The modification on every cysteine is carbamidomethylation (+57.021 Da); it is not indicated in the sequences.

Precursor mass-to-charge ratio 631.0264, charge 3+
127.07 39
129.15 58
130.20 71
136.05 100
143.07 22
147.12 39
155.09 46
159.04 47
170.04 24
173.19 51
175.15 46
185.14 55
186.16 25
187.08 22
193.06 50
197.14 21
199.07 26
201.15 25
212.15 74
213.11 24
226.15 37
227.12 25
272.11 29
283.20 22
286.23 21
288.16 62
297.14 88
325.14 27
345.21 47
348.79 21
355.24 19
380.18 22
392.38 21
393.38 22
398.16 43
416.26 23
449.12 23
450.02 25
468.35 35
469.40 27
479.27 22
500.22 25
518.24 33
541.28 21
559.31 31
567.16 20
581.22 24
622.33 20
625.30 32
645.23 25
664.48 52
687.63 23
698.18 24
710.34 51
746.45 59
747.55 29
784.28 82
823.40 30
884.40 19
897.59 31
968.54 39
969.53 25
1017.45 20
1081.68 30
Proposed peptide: GPGLTAITVLAHDTKAPTK
P(correct): 99%
Other candidates: none close
Modifications: none
Molecular formula: C84H143N23O26
Calculated monoisotopic mass: 1890.0575 Da
Precursor error: -0.0 ppm
Intensity explained: 31%
Backbone bonds with an ion: 10 of 18
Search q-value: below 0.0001
Protein match: Probable cytosol aminopeptidase (pepA, A0R069)
Residues: 169-187
Measured neutral mass: 1890.057 Da
Fragment ions:
127.07 39 a2
129.15 58 y1-H2O
130.20 71 ?
136.05 100 ?
143.07 22 ?
147.12 39 y1
155.09 46 b2
159.04 47 ?
170.04 24 ?
173.19 51 y3++
175.15 46 ?
185.14 55 ?
186.16 25 ?
187.08 22 ?
193.06 50 ?
197.14 21 ?
199.07 26 ?
201.15 25 ?
212.15 74 b3
213.11 24 ?
226.15 37 ?
227.12 25 ?
272.11 29 ?
283.20 22 ?
286.23 21 ?
288.16 62 ?
297.14 88 ?
325.14 27 b4
345.21 47 y3
348.79 21 ?
355.24 19 ?
380.18 22 ?
392.38 21 ?
393.38 22 ?
398.16 43 ?
416.26 23 y4
449.12 23 ?
450.02 25 ?
468.35 35 ?
469.40 27 ?
479.27 22 b6-H2O
500.22 25 ?
518.24 33 ?
541.28 21 y10++
559.31 31 ?
567.16 20 ?
581.22 24 ?
622.33 20 ?
625.30 32 prec-H2O+++
645.23 25 ?
664.48 52 ?
687.63 23 ?
698.18 24 y13++
710.34 51 ?
746.45 59 ?
747.55 29 ?
784.28 82 y15++
823.40 30 ?
884.40 19 ?
897.59 31 y8
968.54 39 y9
969.53 25 y9 isotope
1017.45 20 ?
1081.68 30 y10

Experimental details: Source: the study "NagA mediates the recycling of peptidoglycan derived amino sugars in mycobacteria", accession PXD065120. Sample species: Mycolicibacterium smegmatis. The sample: material: whole cells; medium: Middlebrook 7H9; time: mid-exponential phase (OD600 0.8); genotype: nagA deletion mutant. Enzymatic digestion was performed using trypsin. MS instrument: Orbitrap Fusion. Fragments were measured at unit resolution, so match them within 0.5 m/z.